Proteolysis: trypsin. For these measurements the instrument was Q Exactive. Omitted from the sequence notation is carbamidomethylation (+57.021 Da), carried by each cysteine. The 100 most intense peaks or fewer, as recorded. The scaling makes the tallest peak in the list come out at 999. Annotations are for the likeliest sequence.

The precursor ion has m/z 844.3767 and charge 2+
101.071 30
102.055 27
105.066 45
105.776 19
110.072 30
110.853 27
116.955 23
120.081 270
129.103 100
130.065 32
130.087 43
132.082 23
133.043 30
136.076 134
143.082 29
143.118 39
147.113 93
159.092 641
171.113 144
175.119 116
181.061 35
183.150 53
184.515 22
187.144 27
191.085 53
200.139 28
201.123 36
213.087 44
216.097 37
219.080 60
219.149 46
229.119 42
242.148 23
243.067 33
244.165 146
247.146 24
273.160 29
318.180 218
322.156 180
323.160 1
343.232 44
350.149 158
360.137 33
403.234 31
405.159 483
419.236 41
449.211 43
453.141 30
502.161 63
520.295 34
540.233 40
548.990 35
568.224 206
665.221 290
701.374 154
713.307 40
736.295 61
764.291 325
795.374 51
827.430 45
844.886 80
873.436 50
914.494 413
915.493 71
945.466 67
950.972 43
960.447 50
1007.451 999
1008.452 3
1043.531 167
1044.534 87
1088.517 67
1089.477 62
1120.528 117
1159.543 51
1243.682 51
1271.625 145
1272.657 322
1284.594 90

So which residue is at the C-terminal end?
K = lysine.

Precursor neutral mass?
In daltons, 1686.739, from (m/z − 1.00728) × 2.

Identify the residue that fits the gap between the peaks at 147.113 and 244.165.
The residue matching the gap of 97.052 is proline (P), residue mass 97.053.

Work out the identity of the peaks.
147.113 [y1 +K], 244.165 [y2 +P], 343.232 [y3 +V], 795.374 [y6 +CEY], 1007.451 [y8 +PD], 1120.528 [y9 +I], 219.080 [b2 +SM], 405.159 [b3 +W], 568.224 [b4 +Y], 129.103 [y1-H2O], 130.087 [y1-NH3], 191.085 [a2], 453.141 [int CEY], 502.161 [int PDCE], 665.221 [int PDCEY], 764.291 [int PDCEYV], 102.055 [immonium E], 133.043 [immonium C(cam)], 136.076 [immonium Y], 159.092 [immonium W], 1008.452 [y8 iso1]

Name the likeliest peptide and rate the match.
1. SMWYIPDCEYVPK	99%

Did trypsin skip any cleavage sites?
Zero missed sites.

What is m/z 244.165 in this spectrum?
That peak, m/z 244.165, is y2: the last 2 residues (PK), charge 1+.